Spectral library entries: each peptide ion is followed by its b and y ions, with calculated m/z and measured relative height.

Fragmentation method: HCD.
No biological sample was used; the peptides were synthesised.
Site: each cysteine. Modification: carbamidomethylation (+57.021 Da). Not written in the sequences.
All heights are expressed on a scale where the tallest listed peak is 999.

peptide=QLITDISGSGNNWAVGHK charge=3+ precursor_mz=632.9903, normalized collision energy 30
147.113 241 y1
242.150 469 b2
284.172 197 y2
341.193 778 y3
355.234 122 b3
440.262 384 y4
491.746 97 y9++
511.299 648 y5
535.262 211 y10++
563.773 238 y11++
607.289 999 y12++
663.831 396 y13++
697.378 375 y6
721.345 361 y14++
771.868 736 y15++
811.421 442 y7
828.410 363 y16++
925.464 233 y8
982.485 332 y9
1069.517 228 y10
1126.539 446 y11
1213.571 444 y12

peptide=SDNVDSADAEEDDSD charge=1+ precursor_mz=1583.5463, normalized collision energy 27
780.253 446 y7
804.301 674 b8
875.338 999 b9
1004.380 752 b10
1053.349 497 y10
1133.423 608 b11
1168.376 658 y11
1248.450 394 b12

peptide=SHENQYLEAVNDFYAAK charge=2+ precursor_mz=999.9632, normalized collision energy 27
147.113 133 y1
218.150 96 y2
225.098 999 b2
289.187 287 y3
354.141 685 b3
452.250 272 y4
468.184 140 b4
596.242 507 b5
599.319 368 y5
700.807 119 b12++
759.306 564 b6
828.389 470 y7
872.390 534 b7
927.457 156 y8
998.494 618 y9
1001.432 337 b8
1072.469 423 b9
1127.537 514 y10
1171.538 287 b10
1240.621 605 y11
1403.684 589 y12
1645.786 268 y14
1774.828 341 y15

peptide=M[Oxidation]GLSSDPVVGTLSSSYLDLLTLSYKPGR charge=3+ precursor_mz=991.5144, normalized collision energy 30
175.119 314 y1
205.064 211 b2
318.148 591 b3
329.193 252 y3
405.180 138 b4
457.288 126 y4
607.239 238 b6
620.352 150 y5
803.360 184 b8
1036.057 539 y19++
1085.591 275 y20++
1183.652 999 y22++
1241.165 217 y23++
1284.681 255 y24++
1328.197 367 y25++

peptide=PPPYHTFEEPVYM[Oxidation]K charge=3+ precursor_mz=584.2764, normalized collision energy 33
147.113 572 y1
195.113 291 b2
294.148 654 y2
296.648 402 b5++
327.170 537 y5++
347.171 598 b6++
420.706 104 b7++
455.229 359 b4
457.212 716 y3
485.227 417 b8++
549.748 415 b9++
556.280 240 y4
592.288 330 b5
598.275 535 b10++
647.809 162 b11++
648.800 175 y10++
653.333 999 y5
693.336 139 b6
729.340 125 b12++
778.858 113 y12++
782.375 178 y6
827.385 277 y13++
911.418 209 y7
1098.489 149 b9

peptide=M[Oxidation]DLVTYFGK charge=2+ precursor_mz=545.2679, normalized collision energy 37
147.113 232 y1
204.134 804 y2
263.070 713 b2
308.160 2 y5++
351.203 999 y3
376.154 557 b3
414.237 7 y7++
475.222 35 b4
514.266 348 y4
576.270 14 b5
615.314 566 y5
714.382 367 y6
827.466 90 y7
942.493 40 y8